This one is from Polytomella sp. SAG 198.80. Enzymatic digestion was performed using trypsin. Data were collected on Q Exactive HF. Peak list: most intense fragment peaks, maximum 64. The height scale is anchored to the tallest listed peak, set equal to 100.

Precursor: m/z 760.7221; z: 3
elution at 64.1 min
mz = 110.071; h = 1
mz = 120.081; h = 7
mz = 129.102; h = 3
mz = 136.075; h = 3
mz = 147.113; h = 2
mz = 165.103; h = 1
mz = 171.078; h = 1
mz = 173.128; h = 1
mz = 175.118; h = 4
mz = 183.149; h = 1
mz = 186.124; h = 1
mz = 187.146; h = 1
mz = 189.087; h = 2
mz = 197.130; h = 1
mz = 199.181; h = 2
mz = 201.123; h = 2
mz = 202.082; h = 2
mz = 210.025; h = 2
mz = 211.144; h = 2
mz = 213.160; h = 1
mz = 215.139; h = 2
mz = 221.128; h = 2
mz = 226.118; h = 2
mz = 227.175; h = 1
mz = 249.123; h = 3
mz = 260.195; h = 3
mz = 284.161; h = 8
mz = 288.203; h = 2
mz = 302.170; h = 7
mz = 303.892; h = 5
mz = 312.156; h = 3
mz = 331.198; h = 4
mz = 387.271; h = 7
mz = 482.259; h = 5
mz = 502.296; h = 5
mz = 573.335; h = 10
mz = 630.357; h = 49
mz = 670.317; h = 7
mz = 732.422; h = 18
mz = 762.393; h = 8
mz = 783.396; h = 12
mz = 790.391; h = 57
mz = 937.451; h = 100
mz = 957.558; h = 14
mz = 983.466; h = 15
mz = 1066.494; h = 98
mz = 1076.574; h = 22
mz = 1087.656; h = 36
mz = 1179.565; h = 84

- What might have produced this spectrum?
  {"STILGDTISNVLEFC[Carbamidomethyl]GADVLR": "99%"}

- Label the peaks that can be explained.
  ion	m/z
immonium F	120.081
b2-18	171.078
int(IS-28)	173.128
y1	175.118
b2	189.087
int(TI-18)	197.130
int(IL-28)	199.181
int(IS)	201.123
int(SN)	202.082
int(VL)	213.160
int(TI)	215.139
int(IL)	227.175
b3-18	284.161
y2	288.203
b3	302.170
y3	387.271
y4	502.296
y5	573.335
y6	630.357
y7	790.391
y8	937.451
y9	1066.494